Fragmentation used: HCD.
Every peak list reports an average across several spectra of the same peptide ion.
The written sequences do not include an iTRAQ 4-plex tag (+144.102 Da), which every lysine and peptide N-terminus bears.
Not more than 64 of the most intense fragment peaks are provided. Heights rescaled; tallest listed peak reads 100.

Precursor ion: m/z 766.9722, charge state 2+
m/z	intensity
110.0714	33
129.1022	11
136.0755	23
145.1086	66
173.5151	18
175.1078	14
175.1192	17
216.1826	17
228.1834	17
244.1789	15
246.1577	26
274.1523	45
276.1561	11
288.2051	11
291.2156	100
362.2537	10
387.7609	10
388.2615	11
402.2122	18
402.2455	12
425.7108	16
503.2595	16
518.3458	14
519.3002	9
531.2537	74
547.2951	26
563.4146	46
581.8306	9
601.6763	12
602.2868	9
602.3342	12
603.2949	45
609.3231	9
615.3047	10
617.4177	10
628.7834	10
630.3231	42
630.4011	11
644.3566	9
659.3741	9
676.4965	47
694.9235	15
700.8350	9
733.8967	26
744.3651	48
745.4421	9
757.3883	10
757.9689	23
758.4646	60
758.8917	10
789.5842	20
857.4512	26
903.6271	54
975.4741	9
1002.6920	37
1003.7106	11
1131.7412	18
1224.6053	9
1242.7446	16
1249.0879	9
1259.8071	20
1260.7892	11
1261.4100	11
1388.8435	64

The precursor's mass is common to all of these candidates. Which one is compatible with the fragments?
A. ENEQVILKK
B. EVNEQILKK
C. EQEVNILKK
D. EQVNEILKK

C - EQEVNILKK.

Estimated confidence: 0.99
Matched peaks: {"cleaved tag": 145.1086, "a1": 246.1577, "b1": 274.1523, "y1": 291.2156, "b2": 402.2122, "a3": 503.2595, "b3": 531.2537, "y2": 563.4146, "a4": 602.3342, "b4": 630.3231, "y8 2+": 630.4011, "y3": 676.4965, "b5": 744.3651, "precursor-H2O 2+": 757.9689, "precursor-NH3 2+": 758.4646, "y4": 789.5842, "b6": 857.4512, "y5": 903.6271, "y6": 1002.6920, "y6 M+1": 1003.7106, "y7": 1131.7412, "b8": 1242.7446, "y8": 1259.8071}